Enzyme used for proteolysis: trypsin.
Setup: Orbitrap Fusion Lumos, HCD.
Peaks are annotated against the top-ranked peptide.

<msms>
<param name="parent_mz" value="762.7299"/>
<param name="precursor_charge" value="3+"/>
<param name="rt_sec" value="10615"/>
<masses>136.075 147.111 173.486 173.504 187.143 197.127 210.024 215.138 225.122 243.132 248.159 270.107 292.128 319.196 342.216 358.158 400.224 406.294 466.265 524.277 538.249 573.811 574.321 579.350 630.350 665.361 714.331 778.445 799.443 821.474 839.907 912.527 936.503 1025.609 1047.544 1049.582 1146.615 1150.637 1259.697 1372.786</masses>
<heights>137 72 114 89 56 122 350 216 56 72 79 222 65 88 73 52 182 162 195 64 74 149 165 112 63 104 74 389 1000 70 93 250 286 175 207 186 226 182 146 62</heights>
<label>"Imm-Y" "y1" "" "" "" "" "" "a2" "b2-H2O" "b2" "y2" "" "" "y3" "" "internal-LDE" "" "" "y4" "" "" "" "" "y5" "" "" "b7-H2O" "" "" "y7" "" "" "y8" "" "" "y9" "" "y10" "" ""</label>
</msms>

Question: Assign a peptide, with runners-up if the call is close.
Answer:
1. EIETTGTYQLTLDELIFATK: 99%

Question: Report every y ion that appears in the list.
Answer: y1, y2, y3, y4, y5, y7, y8, y9 and y10.